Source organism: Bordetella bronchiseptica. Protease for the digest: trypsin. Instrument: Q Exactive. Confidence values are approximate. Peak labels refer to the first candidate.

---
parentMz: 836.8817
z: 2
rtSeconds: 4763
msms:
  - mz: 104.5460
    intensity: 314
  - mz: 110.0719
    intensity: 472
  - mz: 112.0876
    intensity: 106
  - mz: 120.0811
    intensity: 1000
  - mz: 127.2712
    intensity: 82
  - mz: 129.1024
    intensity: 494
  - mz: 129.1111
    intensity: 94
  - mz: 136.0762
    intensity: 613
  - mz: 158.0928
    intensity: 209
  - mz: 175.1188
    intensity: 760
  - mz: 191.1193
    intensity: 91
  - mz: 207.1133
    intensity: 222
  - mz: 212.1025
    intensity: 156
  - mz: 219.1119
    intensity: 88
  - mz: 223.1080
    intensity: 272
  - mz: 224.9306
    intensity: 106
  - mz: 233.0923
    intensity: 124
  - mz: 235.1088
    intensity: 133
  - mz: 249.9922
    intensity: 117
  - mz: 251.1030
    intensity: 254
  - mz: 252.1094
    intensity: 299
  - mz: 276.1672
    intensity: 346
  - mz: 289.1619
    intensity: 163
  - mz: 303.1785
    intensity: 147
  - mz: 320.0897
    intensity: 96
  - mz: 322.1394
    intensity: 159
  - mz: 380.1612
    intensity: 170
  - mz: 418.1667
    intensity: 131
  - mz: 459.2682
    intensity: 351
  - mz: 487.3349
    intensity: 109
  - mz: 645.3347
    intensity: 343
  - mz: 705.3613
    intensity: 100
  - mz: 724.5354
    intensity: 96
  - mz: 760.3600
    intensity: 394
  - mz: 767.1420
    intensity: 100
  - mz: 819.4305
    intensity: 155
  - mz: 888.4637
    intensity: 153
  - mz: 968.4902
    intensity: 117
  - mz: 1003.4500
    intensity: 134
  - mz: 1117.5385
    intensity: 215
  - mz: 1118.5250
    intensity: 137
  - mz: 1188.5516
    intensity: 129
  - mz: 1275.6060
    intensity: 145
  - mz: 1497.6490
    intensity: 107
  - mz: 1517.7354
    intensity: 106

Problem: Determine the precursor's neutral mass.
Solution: Using (m/z − 1.00728) × 2, the mass is 1671.749 Da.

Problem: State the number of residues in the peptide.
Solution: A total of 15 residues.

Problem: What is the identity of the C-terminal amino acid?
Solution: Arginine [R].

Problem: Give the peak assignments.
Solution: 175.1188: y1 +R | 289.1619: y2 +N | 459.2682: y4 +AV | 645.3347: y6 +AD | 760.3600: y7 +D | 888.4637: y8 +K | 1117.5385: y10 +ND | 1188.5516: y11 +A | 1275.6060: y12 +S | 251.1030: b2 +YS | 158.0928: y1-NH3 | 233.0923: b2-H2O | 380.1612: b3-H2O | 223.1080: a2 | 207.1133: internal SF-CO | 235.1088: internal SF | 322.1394: internal SFS | 112.0876: imm R-NH3 | 120.0811: imm F | 136.0762: imm Y

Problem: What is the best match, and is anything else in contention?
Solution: YSFSANDKDADAVNR (confident, 99%)

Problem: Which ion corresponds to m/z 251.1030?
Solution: m/z 251.1030 is identified as b2, representing the first 2 residues (YS), charge 1+.

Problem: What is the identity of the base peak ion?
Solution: Peak at m/z 120.0811, assigned imm F: the immonium ion of phenylalanine.